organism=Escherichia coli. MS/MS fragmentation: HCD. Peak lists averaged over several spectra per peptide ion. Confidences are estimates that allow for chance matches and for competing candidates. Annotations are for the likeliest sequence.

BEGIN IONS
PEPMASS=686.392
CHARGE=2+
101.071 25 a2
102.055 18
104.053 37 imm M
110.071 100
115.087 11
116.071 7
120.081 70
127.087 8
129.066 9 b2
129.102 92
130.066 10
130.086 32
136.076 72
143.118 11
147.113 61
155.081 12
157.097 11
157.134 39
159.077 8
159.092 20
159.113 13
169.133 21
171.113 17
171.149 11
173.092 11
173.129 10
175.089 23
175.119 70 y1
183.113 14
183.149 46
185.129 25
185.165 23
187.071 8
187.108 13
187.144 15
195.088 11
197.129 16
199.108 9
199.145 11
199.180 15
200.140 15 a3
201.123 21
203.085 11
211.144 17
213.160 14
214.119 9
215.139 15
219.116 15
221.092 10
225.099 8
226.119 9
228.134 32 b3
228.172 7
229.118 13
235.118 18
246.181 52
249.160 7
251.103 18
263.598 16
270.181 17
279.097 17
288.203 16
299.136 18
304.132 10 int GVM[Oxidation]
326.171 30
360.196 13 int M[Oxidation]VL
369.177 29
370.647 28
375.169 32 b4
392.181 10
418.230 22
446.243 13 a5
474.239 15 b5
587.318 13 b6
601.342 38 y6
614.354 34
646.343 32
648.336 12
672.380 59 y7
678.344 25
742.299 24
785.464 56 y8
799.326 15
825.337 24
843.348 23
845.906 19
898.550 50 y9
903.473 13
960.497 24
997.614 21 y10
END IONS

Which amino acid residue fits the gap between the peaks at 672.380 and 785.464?
Measured gap 113.084 versus residue mass 113.084: a match to leucine or isoleucine (L/I).

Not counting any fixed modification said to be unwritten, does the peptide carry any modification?
Yes, it bears oxidation on M4.

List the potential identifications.
1. AGVM[Oxidation]VLIAGGNVVR (99%)

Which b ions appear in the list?
b2, b3, b4, b5 and b6.

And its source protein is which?
Succinylornithine transaminase (astC, P77581), residues 361 to 374.

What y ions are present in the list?
y1, y6, y7, y8, y9 and y10.